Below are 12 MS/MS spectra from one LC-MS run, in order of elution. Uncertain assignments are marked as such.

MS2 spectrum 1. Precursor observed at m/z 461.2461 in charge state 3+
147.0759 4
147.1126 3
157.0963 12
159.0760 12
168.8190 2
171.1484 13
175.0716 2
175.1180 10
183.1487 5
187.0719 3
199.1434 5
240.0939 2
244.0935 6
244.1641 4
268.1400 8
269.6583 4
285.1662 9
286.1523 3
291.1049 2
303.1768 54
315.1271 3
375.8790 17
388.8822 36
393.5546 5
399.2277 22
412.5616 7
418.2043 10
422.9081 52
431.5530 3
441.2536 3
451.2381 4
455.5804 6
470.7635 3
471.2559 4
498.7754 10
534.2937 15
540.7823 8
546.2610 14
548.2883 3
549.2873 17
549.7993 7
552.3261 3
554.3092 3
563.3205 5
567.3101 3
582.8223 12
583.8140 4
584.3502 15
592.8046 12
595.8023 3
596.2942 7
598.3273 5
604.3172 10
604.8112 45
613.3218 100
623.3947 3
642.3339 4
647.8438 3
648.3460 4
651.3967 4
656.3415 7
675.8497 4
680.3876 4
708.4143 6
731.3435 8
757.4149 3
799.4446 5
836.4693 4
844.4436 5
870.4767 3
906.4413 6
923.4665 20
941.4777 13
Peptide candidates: {"GVQRPLGQQDQR": "very strong"}
Matched intensity: 50%; Source protein: BRCA2 and CDKN1A-interacting protein (Bccip, G3IGN7); Neutral mass: 1380.716 Da; Termini: one end was not made by the enzyme; Residues the ladder does not order: G1-V2
Peak identities: b2+ = 157.0963; y1+ = 175.1180; internal-QD = 244.0935; b5++ = 269.6583; y2-H2O+ = 285.1662; y2-NH3+ = 286.1523; y2+ = 303.1768; y3+ = 418.2043; b4+ = 441.2536; parent-NH3+++ = 455.5804; y9-NH3++ = 540.7823; y4+ = 546.2610; y9++ = 549.2873; b11-NH3++ = 595.8023; b11++ = 604.3172; y10-NH3++ = 604.8112; y10++ = 613.3218; a6+ = 623.3947; b6+ = 651.3967; b7+ = 708.4143; y6+ = 731.3435; b8+ = 836.4693; y8-H2O+ = 923.4665; y8+ = 941.4777

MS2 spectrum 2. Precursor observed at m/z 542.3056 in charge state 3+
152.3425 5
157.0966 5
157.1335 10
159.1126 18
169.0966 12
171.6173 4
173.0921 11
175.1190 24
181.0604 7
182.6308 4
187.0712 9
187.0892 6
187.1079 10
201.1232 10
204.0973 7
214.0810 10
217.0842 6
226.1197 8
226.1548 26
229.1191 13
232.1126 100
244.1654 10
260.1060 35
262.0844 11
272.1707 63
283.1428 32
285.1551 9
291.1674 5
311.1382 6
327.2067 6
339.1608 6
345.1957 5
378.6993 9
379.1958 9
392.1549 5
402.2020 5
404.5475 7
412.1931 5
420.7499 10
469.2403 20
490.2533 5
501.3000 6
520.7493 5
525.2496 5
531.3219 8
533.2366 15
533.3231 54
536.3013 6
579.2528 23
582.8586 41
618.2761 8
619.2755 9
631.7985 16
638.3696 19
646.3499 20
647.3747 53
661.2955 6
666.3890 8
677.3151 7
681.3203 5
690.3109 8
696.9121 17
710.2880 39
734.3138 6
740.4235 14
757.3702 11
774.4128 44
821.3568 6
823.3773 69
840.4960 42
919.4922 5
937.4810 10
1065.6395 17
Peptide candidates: {"SGSVEVPKPNKSPGIK picked at isotope +1": "very strong"}
Matched intensity: 27%; Source protein: Nucleolar protein 1 (Nop2, G3GUM9); Neutral mass: 1623.895 Da (M+1 peak); Residues the ladder does not order: S1-G2, P7-K8, P9-K11, S12-P13, G14-K16
Peak identities: y3++ = 159.1126; a3+ = 204.0973; b3-H2O+ = 214.0810; y8++ = 420.7499; y5+ = 501.3000; y10++ = 533.3231; parent-NH3+++ = 536.3013; y11++ = 582.8586; y12-H2O++ = 638.3696; y12++ = 647.3747; y13++ = 696.9121; y14++ = 740.4235; y8+ = 840.4960; y10+ = 1065.6395

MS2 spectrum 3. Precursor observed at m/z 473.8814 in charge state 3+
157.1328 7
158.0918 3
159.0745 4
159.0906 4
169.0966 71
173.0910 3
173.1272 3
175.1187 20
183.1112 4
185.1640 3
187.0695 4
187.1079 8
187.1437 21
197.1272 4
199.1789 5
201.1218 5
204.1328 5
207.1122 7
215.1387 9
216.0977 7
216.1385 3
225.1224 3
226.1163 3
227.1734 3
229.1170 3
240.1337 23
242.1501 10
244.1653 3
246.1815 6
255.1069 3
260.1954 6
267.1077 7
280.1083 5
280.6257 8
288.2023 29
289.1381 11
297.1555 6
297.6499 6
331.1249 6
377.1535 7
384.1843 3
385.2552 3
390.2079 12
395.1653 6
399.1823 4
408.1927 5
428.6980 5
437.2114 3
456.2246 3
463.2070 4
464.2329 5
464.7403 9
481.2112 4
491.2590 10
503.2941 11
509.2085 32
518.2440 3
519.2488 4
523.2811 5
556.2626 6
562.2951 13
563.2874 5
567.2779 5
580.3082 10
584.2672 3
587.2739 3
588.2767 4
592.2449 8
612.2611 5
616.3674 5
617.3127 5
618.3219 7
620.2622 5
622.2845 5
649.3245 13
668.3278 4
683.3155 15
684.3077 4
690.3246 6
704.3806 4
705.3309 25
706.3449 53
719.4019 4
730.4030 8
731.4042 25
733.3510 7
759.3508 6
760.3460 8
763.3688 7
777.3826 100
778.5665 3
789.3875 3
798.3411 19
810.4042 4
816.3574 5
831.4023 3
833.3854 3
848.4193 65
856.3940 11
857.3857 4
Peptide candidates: {"HEQNIDCGGGYVK": "strong"}
Matched intensity: 13%; Neutral mass: 1418.622 Da; Residues the ladder does not order: H1-E2, G9-Y11, V12-K13
Peak identities: y4-NH3++ = 225.1224; y2+ = 246.1815; b4++ = 255.1069; b2+ = 267.1077; b3-H2O+ = 377.1535; b3+ = 395.1653; y9++ = 456.2246; a4+ = 481.2112; b4+ = 509.2085; y5+ = 523.2811; y6-NH3+ = 563.2874; y6+ = 580.3082; b5+ = 622.2845; y7+ = 683.3155; y8+ = 798.3411

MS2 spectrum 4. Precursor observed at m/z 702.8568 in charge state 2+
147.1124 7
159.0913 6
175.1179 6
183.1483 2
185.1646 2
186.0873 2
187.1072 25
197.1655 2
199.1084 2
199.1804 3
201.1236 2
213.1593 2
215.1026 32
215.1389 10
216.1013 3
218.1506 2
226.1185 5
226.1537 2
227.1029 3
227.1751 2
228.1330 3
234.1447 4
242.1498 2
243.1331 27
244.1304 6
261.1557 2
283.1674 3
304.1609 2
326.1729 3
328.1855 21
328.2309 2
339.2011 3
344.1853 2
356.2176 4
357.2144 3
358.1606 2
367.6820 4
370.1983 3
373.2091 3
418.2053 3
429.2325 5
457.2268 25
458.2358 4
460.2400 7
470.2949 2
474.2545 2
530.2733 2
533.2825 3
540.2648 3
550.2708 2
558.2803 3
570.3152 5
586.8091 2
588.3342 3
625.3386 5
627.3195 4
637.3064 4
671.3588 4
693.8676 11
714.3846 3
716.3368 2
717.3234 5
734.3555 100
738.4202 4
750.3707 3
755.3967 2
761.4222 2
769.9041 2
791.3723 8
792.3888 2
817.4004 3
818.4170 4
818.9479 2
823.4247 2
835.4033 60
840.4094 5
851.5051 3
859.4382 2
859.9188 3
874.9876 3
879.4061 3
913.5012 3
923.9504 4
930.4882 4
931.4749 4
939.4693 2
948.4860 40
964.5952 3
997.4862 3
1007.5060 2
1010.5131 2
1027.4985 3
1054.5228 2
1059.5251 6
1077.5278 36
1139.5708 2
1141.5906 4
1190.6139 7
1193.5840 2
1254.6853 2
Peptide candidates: {"DVIELTPSNFNR": "very strong"}
Matched intensity: 66%; Source protein: Protein disulfide-isomerase A6 (Pdia6, A0A8C2MCQ6); Neutral mass: 1403.699 Da; Termini: one end was not made by the enzyme; Residues the ladder does not order: D1-V2, N9-N11
Peak identities: y1+ = 175.1179; internal-VI-CO = 185.1646; a2+ = 187.1072; internal-TP = 199.1084; internal-VI = 213.1593; b2+ = 215.1026; internal-LT = 215.1389; internal-IE = 243.1331; b3+ = 328.1855; internal-IEL = 356.2176; y6++ = 367.6820; y7++ = 418.2053; a4+ = 429.2325; b4+ = 457.2268; y4+ = 550.2708; b5+ = 570.3152; y10-H2O++ = 586.8091; y5+ = 637.3064; b6+ = 671.3588; y6-NH3+ = 717.3234; y6+ = 734.3555; y7-H2O+ = 817.4004; y7+ = 835.4033; y8+ = 948.4860; y9-H2O+ = 1059.5251; y9+ = 1077.5278; y10+ = 1190.6139

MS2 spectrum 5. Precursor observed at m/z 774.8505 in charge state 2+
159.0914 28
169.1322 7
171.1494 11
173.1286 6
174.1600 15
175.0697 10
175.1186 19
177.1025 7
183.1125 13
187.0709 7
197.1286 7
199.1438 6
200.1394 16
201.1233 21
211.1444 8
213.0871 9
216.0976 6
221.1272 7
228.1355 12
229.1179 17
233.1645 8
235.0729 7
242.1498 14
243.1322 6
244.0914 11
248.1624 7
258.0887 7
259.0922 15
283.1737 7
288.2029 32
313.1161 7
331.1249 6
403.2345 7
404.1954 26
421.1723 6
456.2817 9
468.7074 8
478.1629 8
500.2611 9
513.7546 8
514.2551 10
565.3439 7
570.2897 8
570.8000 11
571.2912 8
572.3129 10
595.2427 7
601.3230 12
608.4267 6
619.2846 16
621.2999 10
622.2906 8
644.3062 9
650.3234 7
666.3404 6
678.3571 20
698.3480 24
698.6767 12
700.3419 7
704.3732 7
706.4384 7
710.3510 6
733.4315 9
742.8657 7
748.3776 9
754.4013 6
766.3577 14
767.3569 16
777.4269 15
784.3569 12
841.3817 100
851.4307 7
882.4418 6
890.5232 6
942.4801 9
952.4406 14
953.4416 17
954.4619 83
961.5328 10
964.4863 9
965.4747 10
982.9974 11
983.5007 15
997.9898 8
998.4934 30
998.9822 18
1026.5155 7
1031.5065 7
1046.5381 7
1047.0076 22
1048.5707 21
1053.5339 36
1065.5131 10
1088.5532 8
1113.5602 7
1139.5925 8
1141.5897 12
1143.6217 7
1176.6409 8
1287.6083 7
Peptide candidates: {"SSSSM[+15.9949]VLGYW[+31.9898]DIR": "strong"}
Matched intensity: 32%; Neutral mass: 1547.686 Da; Residues the ladder does not order: S4-M5
Peak identities: Imm-W = 159.0914; b2+ = 175.0697; y1+ = 175.1186; b3-H2O+ = 244.0914; y2+ = 288.2029; b4-H2O+ = 331.1249; y3+ = 403.2345; internal-SSM[+15.9949]V = 421.1723; b5-H2O+ = 478.1629; b6+ = 595.2427; y4+ = 621.2999; y10++ = 644.3062; y5-H2O+ = 766.3577; y5+ = 784.3569; y6+ = 841.3817; y7+ = 954.4619; y8+ = 1053.5339; y10+ = 1287.6083

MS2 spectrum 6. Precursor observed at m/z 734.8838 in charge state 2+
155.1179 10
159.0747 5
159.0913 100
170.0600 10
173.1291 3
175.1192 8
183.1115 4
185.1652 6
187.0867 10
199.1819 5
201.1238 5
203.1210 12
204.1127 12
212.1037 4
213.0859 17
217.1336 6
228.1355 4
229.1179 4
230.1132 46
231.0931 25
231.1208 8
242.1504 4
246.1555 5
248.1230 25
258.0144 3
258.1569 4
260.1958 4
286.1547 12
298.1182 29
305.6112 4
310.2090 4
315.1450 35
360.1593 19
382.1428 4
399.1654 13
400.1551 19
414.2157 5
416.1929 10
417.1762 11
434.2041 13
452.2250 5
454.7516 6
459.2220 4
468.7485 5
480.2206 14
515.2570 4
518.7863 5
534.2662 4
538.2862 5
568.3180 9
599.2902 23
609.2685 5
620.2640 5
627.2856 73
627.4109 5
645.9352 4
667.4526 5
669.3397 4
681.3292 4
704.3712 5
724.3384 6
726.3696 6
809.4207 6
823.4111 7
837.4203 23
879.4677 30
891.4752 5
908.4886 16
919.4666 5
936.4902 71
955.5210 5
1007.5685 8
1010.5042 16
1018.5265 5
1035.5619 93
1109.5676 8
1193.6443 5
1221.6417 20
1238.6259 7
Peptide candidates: {"LNDHFPLVVWQT": "very strong"}
Matched intensity: 63%; Neutral mass: 1467.753 Da; Termini: one end was not made by the enzyme; Residues the ladder does not order: L1-N2, D3-H4, Q11-T12
Peak identities: Imm-W = 159.0913; b2+ = 228.1355; y2-H2O+ = 230.1132; y2-NH3+ = 231.0931; y2+ = 248.1230; internal-VW-CO = 258.1569; internal-VW = 286.1547; internal-PLV = 310.2090; internal-WQ = 315.1450; y3-H2O+ = 416.1929; y3-NH3+ = 417.1762; y3+ = 434.2041; a4+ = 452.2250; b8++ = 468.7485; b4+ = 480.2206; y4-H2O+ = 515.2570; a5+ = 599.2902; b5-H2O+ = 609.2685; b5+ = 627.2856; y11-H2O++ = 669.3397; b6+ = 724.3384; parent-NH3++ = 726.3696; b7+ = 837.4203; b8-NH3+ = 919.4666; b8+ = 936.4902; a9+ = 1007.5685; b9-NH3+ = 1018.5265; b9+ = 1035.5619; y9-NH3+ = 1109.5676; a10+ = 1193.6443; b10+ = 1221.6417

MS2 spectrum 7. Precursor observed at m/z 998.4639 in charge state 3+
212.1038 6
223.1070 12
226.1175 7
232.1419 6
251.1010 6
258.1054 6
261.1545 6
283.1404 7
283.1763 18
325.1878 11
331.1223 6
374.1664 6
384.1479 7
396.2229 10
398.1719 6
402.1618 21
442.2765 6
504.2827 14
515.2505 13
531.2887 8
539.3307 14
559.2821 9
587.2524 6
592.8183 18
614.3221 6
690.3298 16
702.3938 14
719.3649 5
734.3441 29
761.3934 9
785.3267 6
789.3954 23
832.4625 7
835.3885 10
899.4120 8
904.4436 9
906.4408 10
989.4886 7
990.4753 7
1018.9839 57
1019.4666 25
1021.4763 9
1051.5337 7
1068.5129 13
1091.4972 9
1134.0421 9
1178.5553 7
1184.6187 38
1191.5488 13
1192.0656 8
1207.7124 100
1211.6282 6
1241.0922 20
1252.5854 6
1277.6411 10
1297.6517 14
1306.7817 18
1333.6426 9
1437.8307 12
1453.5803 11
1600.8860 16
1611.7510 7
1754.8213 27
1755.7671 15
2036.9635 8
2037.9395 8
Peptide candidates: {"LEKPSEGYLEFFVDC[+57.0215]SANATPEFEGR picked at isotope +1": "strong"}
Matched intensity: 12%; Neutral mass: 2992.370 Da (M+1 peak); Residues the ladder does not order: L1-Y8, L9-V13, D14-C15, A17-N18, P21-E24, G25-R26
Peak identities: y2+ = 232.1419; y6+ = 734.3441; b13-H2O++ = 761.3934; y7+ = 835.3885; b15-NH3++ = 899.4120; b8+ = 904.4436; y8+ = 906.4408; y10+ = 1091.4972; y11+ = 1178.5553; y13+ = 1453.5803

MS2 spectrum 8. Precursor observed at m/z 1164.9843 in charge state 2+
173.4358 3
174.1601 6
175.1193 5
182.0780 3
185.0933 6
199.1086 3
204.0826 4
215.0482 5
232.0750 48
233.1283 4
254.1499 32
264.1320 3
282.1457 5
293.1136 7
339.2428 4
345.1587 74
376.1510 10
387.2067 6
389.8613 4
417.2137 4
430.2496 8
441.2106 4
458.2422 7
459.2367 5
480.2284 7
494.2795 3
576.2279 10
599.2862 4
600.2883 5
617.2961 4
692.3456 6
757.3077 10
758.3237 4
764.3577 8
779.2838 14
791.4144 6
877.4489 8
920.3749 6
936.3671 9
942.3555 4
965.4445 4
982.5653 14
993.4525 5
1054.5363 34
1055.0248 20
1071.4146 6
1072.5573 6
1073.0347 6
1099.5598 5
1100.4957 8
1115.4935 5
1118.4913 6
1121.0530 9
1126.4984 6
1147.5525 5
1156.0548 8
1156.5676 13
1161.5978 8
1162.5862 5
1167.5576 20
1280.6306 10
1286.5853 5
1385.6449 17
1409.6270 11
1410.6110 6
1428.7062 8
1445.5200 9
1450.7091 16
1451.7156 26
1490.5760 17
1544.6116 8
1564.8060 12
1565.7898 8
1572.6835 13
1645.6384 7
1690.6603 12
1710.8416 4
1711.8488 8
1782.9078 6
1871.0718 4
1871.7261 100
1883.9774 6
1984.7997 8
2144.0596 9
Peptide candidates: {"AC[+57.0215]LLPETVNMEEYPYDAEY, carrying a sodium ion in place of a proton (+21.982 Da) at an undetermined site": "strong"}
Source protein: Aldose reductase-related protein 2 (AKR1B8, O08782); Neutral mass: 2327.954 Da
Peak identities: y1+ = 182.0780; a2+ = 204.0826; b2+ = 232.0750; y2-H2O+ = 293.1136; b3+ = 345.1587; internal-PYD = 376.1510; internal-C[+57.0215]LL = 387.2067; a4+ = 430.2496; b4+ = 458.2422; internal-PYDAE = 576.2279; y6+ = 757.3077; y7+ = 920.3749; b12+ = 1409.6270; y11+ = 1445.5200; y12+ = 1544.6116; b13+ = 1572.6835; y13+ = 1645.6384; y15+ = 1871.7261; y16+ = 1984.7997

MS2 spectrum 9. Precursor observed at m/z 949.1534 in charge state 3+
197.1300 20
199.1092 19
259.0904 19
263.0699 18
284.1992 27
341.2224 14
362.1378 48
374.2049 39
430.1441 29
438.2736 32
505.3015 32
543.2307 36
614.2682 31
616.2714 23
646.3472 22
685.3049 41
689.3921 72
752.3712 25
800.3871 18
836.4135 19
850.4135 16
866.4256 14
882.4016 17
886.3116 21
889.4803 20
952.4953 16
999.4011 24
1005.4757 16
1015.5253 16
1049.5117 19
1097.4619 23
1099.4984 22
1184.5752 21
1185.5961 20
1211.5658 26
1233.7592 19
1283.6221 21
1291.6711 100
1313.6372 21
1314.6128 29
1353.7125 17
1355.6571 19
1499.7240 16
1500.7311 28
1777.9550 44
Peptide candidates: {"M[+15.9949]DVLNYTTIPIYLPEITVGPHQGTR picked at isotope +1": "moderate", "M[+15.9949]DVLN[+0.9840]YTTIPIYLPEITVGPHQGTR": "very weak"}
A deamidated peptide is hard to tell from a heavier isotope of the unmodified one.
Neutral mass: 2844.438 Da (M+1 peak)
Peak identities for the first candidate: b2+ = 263.0699; b3+ = 362.1378; internal-PIY = 374.2049; y12++ = 646.3472; y7+ = 752.3712; y16++ = 889.4803; y9+ = 952.4953; y12+ = 1291.6711; y16+ = 1777.9550

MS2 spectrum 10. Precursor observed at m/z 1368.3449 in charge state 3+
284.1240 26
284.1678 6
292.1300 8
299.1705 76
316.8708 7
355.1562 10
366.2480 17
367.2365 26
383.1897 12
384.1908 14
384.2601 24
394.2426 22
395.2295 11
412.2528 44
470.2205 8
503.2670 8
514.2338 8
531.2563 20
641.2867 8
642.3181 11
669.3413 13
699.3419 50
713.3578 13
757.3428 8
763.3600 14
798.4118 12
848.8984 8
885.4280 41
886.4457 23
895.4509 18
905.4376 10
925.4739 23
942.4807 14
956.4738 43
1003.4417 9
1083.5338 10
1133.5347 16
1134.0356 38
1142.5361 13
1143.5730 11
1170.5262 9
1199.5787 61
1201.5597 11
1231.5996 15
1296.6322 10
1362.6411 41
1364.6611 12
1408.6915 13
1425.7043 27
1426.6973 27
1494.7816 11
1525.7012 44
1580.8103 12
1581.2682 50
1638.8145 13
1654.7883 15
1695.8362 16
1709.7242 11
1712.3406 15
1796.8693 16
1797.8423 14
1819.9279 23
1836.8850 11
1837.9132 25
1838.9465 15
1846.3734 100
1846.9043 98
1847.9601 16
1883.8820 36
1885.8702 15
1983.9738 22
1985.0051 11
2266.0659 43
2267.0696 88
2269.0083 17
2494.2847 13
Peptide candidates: {"QLGIPTANFPEQVVDN[+0.9840]LPADVSTGIYYGWASVGSGDVHK": "weak", "QLGIPTANFPEQ[+0.9840]VVDNLPADVSTGIYYGWASVGSGDVHK": "very weak"}
These differ only in where the modification sits.
Neutral mass: 4102.013 Da
Peak identities for the first candidate: internal-PAD = 284.1240; y2+ = 284.1678; b3+ = 299.1705; internal-PADV = 383.1897; a4+ = 384.2601; b4-H2O+ = 394.2426; b4-NH3+ = 395.2295; b4+ = 412.2528; internal-PADVS = 470.2205; internal-PTANF = 531.2563; y6+ = 642.3181; y7+ = 699.3419; y14++ = 763.3600; y8+ = 798.4118; y9+ = 885.4280; b9-NH3+ = 925.4739; y10+ = 956.4738; y22++ = 1133.5347; y22++ isotope = 1134.0356; y11+ = 1142.5361; y12+ = 1199.5787; y13+ = 1362.6411; b14+ = 1494.7816; y14+ = 1525.7012; y30++ = 1581.2682; y15+ = 1638.8145; y31++ = 1654.7883; y16+ = 1695.8362; y17+ = 1796.8693; y34++ = 1797.8423; b17-H2O+ = 1819.9279; b17+ = 1837.9132; y35++ = 1846.3734; y18+ = 1883.8820; y22+ = 2266.0659; y22+ isotope = 2267.0696

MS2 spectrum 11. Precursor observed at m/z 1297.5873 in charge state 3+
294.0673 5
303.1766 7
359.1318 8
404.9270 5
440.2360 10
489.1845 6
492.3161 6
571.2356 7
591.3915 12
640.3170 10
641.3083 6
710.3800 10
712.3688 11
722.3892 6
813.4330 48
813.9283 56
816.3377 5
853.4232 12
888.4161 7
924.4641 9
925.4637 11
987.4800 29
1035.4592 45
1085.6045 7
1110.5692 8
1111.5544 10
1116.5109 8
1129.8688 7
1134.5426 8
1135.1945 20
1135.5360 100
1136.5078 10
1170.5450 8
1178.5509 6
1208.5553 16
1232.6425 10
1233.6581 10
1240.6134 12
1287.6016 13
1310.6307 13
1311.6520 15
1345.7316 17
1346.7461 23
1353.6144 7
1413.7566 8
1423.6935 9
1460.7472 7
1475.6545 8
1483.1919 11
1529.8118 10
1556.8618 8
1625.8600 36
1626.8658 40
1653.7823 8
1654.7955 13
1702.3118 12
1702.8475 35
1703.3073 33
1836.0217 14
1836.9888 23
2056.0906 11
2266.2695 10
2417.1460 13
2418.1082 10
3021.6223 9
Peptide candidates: {"N[+0.9840]GWEPPMLNFMGVPTEQDMYQLAESVANVAEHQR picked at isotope +1": "moderate", "NGWEPPMLN[+0.9840]FMGVPTEQDMYQLAESVANVAEHQR picked at isotope +1": "very weak"}
Neutral mass: 3889.740 Da (M+1 peak)
Peak identities for the first candidate: y2+ = 303.1766; b3+ = 359.1318; y3+ = 440.2360; y5+ = 640.3170; y13++ = 712.3688; y7+ = 853.4232; y8+ = 924.4641; y8+ isotope = 925.4637; y10+ = 1110.5692; y21++ = 1208.5553; y12+ = 1310.6307

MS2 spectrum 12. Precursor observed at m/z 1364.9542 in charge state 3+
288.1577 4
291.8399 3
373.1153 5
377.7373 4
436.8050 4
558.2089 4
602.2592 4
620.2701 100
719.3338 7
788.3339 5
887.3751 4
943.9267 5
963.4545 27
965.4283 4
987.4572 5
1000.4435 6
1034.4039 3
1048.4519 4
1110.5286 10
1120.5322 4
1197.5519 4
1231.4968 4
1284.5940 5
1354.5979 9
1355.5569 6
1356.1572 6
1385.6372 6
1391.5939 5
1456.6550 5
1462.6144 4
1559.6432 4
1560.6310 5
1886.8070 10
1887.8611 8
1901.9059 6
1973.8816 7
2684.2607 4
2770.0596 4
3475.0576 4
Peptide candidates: {"VELDADEDIFEDALETISISPSDMATSSFPFVPC[+57.0215]DTK picked at isotope +1": "strong"}
Matched intensity: 68%; Source protein: Tetratricopeptide repeat protein 39B (Ttc39b, A0A9J7JEP5); Neutral mass: 4091.841 Da (M+1 peak); Residues the ladder does not order: V1-D8, F10-D12, L14-I19, P21-M24, P30-F31, P33-K37
Peak identities: internal-PC[+57.0215]D = 373.1153; y5-H2O+ = 602.2592; y5+ = 620.2701; y6+ = 719.3338; b8+ = 887.3751; y17++ = 943.9267; y8+ = 963.4545; b9+ = 1000.4435; y9+ = 1110.5286; y10+ = 1197.5519; y11+ = 1284.5940; y12+ = 1385.6372; b12+ = 1391.5939; y13+ = 1456.6550; b13+ = 1462.6144; y17+ = 1886.8070; y18+ = 1973.8816; y25-NH3+ = 2684.2607

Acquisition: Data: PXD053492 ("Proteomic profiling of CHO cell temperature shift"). This sample is of Cricetulus griseus origin. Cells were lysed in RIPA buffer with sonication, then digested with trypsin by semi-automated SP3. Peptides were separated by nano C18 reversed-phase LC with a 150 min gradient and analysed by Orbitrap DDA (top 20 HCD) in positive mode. Recorded for this sample: strain: CHO-K1 (monoclonal antibody producing); material: cells; medium: SFM-II; treatment: temperature shift to 31 °C. Digestion protease: trypsin. The spectra come from Orbitrap Eclipse, and fragmentation was by HCD.